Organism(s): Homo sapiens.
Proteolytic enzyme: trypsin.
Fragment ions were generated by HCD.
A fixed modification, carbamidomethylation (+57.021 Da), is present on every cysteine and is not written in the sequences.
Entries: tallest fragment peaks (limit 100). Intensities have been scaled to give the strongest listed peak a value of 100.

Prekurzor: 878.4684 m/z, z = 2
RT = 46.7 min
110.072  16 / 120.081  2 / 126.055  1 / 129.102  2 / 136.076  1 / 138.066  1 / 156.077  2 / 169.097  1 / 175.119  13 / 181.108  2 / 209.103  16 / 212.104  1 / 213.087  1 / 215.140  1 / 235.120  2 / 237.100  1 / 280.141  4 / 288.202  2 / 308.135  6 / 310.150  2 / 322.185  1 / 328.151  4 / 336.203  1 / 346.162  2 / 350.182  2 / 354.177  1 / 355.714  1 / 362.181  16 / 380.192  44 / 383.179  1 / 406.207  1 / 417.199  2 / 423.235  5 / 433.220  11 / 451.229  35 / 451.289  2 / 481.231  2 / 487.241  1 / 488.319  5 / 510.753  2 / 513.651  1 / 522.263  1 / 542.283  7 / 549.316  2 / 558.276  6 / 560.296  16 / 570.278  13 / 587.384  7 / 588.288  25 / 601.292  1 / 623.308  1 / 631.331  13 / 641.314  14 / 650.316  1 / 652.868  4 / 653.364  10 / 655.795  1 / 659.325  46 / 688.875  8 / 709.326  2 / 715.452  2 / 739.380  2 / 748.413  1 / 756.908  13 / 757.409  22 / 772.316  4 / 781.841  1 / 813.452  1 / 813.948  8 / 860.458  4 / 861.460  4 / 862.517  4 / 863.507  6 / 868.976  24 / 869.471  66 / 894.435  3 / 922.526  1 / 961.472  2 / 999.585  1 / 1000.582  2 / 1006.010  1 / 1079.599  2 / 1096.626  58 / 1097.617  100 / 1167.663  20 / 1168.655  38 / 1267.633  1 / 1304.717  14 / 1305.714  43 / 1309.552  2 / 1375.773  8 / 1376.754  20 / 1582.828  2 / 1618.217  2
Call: ELHAHAPHFQ(+0.98)VSLLR (confidence 98%)
Mods: deamidation on Q10; Molecular formula: C80H122N24O21; Monoisotopic mass: 1754.9216 Da; Error: +0.3 ppm; Intensity explained: 73%; Protein match: Mucin-20 (MUC20, Q8N307); Taxon: Homo sapiens; Neutral mass: 1754.922 Da; Residues whose order the peaks leave open: P7-H8, F9-Q10, S12-L13
Ion assignments:
175.119 → y1+
288.202 → y2+
488.319 → y4+
587.384 → y5+
863.507 → y7+
1097.617 → y9+
549.316 → y9++
1168.655 → y10+
1305.714 → y11+
653.364 → y11++
1376.754 → y12+
688.875 → y12++
757.409 → y13++
813.948 → y14++
380.192 → b3+
451.229 → b4+
588.288 → b5+
659.325 → b6+
1079.599 → y9-H2O+
748.413 → y13-H2O++
362.181 → b3-H2O+
433.220 → b4-H2O+
570.278 → b5-H2O+
641.314 → b6-H2O+
215.140 → a2+
423.235 → a4+
560.296 → a5+
631.331 → a6+
869.471 → precursor-H2O++
169.097 → AP internal
181.108 → HA-CO internal
209.103 → HA internal
235.120 → PH internal
280.141 → AHA internal
322.185 → LHA internal
346.162 → HAH internal
417.199 → HAHA internal
110.072 → immonium H
120.081 → immonium F